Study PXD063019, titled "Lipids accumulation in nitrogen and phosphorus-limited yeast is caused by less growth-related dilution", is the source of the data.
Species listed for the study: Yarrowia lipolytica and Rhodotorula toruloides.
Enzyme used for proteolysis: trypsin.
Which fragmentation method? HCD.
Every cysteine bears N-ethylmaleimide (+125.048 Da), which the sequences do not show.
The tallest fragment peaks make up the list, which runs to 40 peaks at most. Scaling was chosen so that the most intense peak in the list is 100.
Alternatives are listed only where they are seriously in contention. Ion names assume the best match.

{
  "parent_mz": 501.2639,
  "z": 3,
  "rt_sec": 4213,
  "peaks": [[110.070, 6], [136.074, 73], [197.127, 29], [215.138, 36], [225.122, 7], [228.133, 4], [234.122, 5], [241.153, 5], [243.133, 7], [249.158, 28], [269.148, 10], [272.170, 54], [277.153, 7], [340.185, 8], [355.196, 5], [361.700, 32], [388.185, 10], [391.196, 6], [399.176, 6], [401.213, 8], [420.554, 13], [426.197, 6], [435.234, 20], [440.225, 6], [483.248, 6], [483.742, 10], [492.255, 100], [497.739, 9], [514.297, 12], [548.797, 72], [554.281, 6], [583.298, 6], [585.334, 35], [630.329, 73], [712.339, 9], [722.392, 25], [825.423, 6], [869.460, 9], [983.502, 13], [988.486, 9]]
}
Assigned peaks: 272.170 -> y2 +PR; 401.213 -> y3 +E; 514.297 -> y4 +L; 585.334 -> y5 +A; 722.392 -> y6 +H; 361.700 -> y6²⁺; 869.460 -> y7 +F; 435.234 -> y7²⁺; 983.502 -> y8 +N; 492.255 -> y8²⁺; 548.797 -> y9²⁺ +I; 630.329 -> y10²⁺ +Y; 420.554 -> y10³⁺; 243.133 -> b2 +EL; 988.486 -> b8; 483.248 -> y8-H2O²⁺; 483.742 -> y8-NH3²⁺; 225.122 -> b2-H2O; 388.185 -> b3-H2O; 215.138 -> a2; 228.133 -> IN internal; 249.158 -> LY-CO internal; 277.153 -> LY internal; 340.185 -> LEP internal; 391.196 -> YIN internal; 399.176 -> NFH internal; 110.070 -> imm. H; 136.074 -> imm. Y
ID: ELYINFHALEPR
Confidence: firm
Alternatives: none close
Modifications: none
Elemental formula: C70H104N18O19
Calculated mass: 1500.7725 Da
Error: -1.8 ppm
Bonds covered: 9 of 11
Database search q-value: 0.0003
Residues the ladder does not order: E1-L2, P11-R12